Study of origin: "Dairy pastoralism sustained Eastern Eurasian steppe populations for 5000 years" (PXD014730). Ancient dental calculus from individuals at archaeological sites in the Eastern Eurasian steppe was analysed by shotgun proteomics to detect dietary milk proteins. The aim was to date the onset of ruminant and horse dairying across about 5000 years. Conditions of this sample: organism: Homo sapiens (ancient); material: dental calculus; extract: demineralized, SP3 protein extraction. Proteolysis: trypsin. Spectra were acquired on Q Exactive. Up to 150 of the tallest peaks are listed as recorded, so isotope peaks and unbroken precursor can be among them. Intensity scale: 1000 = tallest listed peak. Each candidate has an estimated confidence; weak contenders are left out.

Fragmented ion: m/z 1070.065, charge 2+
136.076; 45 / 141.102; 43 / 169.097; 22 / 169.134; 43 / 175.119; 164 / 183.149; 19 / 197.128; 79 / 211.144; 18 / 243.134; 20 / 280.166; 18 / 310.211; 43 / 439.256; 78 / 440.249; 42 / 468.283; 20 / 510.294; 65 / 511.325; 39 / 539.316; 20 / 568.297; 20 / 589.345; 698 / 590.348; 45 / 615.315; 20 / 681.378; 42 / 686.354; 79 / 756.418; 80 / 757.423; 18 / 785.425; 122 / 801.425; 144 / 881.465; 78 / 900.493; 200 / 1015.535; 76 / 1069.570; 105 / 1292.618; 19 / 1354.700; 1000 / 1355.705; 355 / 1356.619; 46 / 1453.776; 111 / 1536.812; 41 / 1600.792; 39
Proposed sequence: APLTGVM[Oxidation]VPIEDVPDPVFAR
Chance of being right: 0.99
Modified residues: oxidation on M7
Formula: C97H155N23O29S
Share of listed intensity explained: 86%
Backbone bonds with an ion: 9 of 19
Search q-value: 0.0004
Stretches of unproven order: A1-P2, L3-G5, P9-D12, P14-D15, P16-A19
Explained peaks: 1354.700 is y12+ | 589.345 is y5+ | 1355.705 is y12+ iso1 | 900.493 is y8+ | 175.119 is y1+ | 801.425 is y7+ | 785.425 is b8+ | 1453.776 is y13+ | 197.128 is internal VP | 686.354 is b7+ | 439.256 is internal VPIE | 590.348 is y5+ iso1 | 169.134 is internal VP-CO | 141.102 is a2+ | 310.211 is internal VPI | 440.249 is b5+ | 1536.812 is y14-CH4SO+ | 511.325 is a6+ | 1600.792 is y14+ | 169.097 is b2+ | 468.283 is internal PLTGV | 243.134 is internal IE | 539.316 is b6+ | 615.315 is internal PLTGVM[Oxidation] | 183.149 is internal PL-CO | 211.144 is internal PL | 757.423 is a8+